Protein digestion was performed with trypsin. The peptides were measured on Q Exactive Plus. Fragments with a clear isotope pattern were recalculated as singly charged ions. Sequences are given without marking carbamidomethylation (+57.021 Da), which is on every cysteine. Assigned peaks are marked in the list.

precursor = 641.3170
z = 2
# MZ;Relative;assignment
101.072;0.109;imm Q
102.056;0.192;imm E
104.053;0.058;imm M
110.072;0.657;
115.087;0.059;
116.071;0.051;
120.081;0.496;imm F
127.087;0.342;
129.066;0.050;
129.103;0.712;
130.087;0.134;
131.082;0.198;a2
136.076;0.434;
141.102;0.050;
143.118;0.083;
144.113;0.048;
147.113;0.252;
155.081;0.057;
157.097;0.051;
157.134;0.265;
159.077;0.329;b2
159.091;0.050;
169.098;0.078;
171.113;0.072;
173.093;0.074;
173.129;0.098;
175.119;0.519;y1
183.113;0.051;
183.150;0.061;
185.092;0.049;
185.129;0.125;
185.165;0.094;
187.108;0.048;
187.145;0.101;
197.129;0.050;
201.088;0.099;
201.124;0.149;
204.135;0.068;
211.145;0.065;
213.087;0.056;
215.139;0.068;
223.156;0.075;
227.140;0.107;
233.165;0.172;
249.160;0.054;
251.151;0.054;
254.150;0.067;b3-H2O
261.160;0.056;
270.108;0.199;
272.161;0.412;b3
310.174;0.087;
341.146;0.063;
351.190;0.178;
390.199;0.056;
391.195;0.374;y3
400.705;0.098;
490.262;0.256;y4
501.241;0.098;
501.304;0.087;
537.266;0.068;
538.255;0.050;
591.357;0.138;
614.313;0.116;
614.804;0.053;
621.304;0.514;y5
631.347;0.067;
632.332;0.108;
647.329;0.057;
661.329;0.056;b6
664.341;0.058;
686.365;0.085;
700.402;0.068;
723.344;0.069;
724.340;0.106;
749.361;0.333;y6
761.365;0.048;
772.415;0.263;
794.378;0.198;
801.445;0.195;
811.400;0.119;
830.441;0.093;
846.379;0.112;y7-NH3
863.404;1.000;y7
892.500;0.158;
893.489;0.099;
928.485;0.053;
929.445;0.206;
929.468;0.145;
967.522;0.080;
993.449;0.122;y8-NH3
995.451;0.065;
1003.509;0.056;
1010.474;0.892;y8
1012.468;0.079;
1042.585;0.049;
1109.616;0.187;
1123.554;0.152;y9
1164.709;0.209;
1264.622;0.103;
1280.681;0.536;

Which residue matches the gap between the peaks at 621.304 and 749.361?
The gap amounts to 128.057; the matching residue is glutamine (Q) at residue mass 128.059.

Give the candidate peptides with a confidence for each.
SALFNQMVSER (confidence 0.99)

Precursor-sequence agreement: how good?
m/z calculated: 641.3164. Resulting error: +0.9 ppm.

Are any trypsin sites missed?
It has none.